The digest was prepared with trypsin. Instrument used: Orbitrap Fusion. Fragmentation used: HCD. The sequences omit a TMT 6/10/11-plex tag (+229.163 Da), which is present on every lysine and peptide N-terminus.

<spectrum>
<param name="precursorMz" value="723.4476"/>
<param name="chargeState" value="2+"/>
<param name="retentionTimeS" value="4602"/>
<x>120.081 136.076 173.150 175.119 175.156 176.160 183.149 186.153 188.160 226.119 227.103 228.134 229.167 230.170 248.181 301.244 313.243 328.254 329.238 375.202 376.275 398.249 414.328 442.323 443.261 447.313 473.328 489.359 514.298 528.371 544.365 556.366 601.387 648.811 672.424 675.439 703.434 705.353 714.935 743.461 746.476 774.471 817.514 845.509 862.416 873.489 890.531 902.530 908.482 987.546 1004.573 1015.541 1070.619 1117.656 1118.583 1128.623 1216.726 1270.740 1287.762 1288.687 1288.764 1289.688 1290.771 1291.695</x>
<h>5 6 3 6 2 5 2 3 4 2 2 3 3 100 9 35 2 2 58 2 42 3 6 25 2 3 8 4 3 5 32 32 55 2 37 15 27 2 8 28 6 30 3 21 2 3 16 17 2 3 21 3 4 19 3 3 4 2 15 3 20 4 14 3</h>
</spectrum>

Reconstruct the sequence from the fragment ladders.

Precursor m/z 723.4476 at 2+ works out to 1444.881 Da neutral mass.

From the C-terminus, the y series, with water plus one proton (19.018) as its origin:
y1 376.275: +357.257 = K(+229.16)
y2 447.313: +71.038 = A
y3 544.365: +97.052 = P
y4 601.387: +57.022 = G
y5 672.424: +71.037 = A
y6 743.461: +71.037 = A
y7 890.531: +147.070 = F
y8 1004.573: +114.042 = N
y9 1117.656: +113.083 = L/I
Mass difference, last y ion to MH+: 328.23 = V with the terminal +229.16

b-ion ladder, read starting at the N-terminus, from a single proton (1.007):
b1 329.238: +328.231 = V with the terminal +229.16
b2 442.323: +113.085 = L/I
b3 556.366: +114.043 = N
b4 703.434: +147.068 = F
b5 774.471: +71.037 = A
b6 845.509: +71.038 = A
b7 902.530: +57.021 = G
b9 1070.619: +168.089 = possibly A + P
From the last b ion to the whole peptide (MH+ - H2O): 357.26 = K(+229.16)

The match is the peptide VINFAAGPAK. Its calculated mass is 1444.881 Da. These steps cannot tell L from I.

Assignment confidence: secure, 99%
Annotation: {"376.28": "y1", "447.31": "y2", "544.37": "y3", "601.39": "y4", "672.42": "y5", "743.46": "y6", "890.53": "y7", "1004.57": "y8", "1117.66": "y9", "329.24": "b1", "442.32": "b2", "556.37": "b3", "703.43": "b4", "774.47": "b5", "845.51": "b6", "902.53": "b7", "1070.62": "b9", "987.55": "y8-NH3", "301.24": "a1", "414.33": "a2", "528.37": "a3", "675.44": "a4", "746.48": "a5", "817.51": "a6", "714.94": "precursor-NH3²⁺", "226.12": "internal-AGP", "228.13": "internal-IN", "375.20": "internal-INF", "120.08": "imm. F", "230.17": "cleaved tag"}